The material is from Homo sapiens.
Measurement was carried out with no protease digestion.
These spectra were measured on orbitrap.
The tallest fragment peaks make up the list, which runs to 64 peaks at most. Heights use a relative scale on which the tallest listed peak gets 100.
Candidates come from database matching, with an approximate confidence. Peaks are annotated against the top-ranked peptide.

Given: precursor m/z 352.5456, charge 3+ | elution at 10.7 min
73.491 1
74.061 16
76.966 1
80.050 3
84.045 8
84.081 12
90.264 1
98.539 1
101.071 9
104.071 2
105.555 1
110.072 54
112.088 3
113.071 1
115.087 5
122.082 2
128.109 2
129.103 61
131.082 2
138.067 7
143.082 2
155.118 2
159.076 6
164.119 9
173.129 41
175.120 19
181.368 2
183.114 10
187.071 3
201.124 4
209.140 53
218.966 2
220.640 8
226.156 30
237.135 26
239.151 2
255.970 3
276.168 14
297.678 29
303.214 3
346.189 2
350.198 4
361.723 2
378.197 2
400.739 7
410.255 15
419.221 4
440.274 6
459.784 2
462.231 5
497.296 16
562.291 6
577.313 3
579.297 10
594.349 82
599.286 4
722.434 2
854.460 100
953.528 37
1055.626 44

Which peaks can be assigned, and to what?
mz,ion
175.120,y1
303.214,y2
440.274,y3
220.640,y3 2+
497.296,y4
594.349,y5
297.678,y5 2+
361.723,y6 2+
410.255,y7 2+
459.784,y8 2+
237.135,b2
209.140,a2
1055.626,prec
84.081,imm. K-NH3
110.072,imm. H
112.088,imm. R-NH3

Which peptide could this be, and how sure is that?
HVPKPGHKR
Reliability: very high

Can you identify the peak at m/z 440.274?
m/z 440.274 is identified as y3, representing the last 3 residues (HKR), charge 1+.

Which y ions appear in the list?
y1, y2, y3, y4, y5, y6, y7 and y8.